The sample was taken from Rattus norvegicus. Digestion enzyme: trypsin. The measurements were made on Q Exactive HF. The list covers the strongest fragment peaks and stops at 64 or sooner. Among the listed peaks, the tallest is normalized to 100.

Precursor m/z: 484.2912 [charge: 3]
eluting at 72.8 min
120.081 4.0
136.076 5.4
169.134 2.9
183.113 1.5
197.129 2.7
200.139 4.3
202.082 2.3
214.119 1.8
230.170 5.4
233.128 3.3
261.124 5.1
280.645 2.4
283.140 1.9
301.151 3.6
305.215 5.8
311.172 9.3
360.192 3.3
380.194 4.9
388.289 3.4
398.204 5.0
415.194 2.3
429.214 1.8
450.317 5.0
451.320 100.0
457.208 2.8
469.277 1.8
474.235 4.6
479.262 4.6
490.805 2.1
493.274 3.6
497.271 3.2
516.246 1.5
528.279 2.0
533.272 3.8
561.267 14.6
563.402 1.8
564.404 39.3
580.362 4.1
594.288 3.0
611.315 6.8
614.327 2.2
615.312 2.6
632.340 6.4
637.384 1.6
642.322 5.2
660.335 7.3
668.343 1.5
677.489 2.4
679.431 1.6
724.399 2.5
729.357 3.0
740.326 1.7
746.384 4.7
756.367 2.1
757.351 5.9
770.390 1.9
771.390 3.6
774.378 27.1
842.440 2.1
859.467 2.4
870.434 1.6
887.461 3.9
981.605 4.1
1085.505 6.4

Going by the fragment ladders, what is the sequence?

Since the precursor at m/z 484.2912 has charge 3+, its neutral mass is 1449.852 Da.

y ladder from the C-terminus, baseline water + proton = 19.018:
y1 451.320: +432.302 = K(+304.21)
y2 564.404: +113.084 = L/I
y3 677.489: +113.085 = L/I
Subtract the last y ion from the whole peptide (MH+): 773.37 = a gap of unknown composition

Take a proton (1.007) as the start and read the b series from the N-terminus:
b2 261.124: +260.117 = tentatively L/I + M(+15.99), or P + Y, order unknown
b3 360.192: +99.068 = V
b4 474.235: +114.043 = N
b5 561.267: +87.032 = S
b6 660.335: +99.068 = V
b7 774.378: +114.043 = N
b8 887.461: +113.083 = L/I
Final b -> MH+ less water: 545.39 = tentatively K(+304.21) + L/I, order unknown

Together the steps give <260.117>VNSVNLLK[+304.2071], with each open stretch written as its mass. Mass does not tell L from I, so L stands for either.

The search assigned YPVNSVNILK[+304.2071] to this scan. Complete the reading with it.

260.117: YP, 260.116 by calculation
Peptide mass: 1449.852 Da (calculated).

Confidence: 0.98
Fragment annotation: 451.320 (y1) | 564.404 (y2) | 677.489 (y3) | 261.124 (b2) | 360.192 (b3) | 474.235 (b4) | 561.267 (b5) | 660.335 (b6) | 774.378 (b7) | 887.461 (b8) | 457.208 (b4-NH3) | 642.322 (b6-H2O) | 756.367 (b7-H2O) | 757.351 (b7-NH3) | 870.434 (b8-NH3) | 233.128 (a2) | 533.272 (a5) | 632.340 (a6) | 746.384 (a7) | 859.467 (a8) | 169.134 (PV-CO internal) | 197.129 (PV internal) | 202.082 (NS internal) | 214.119 (VN internal) | 283.140 (VNS-H2O internal) | 301.151 (VNS internal) | 311.172 (PVN internal) | 398.204 (PVNS internal) | 415.194 (NSVN internal) | 497.271 (PVNSV internal) | 611.315 (PVNSVN internal) | 136.076 (immonium Y) | 305.215 (cleaved tag)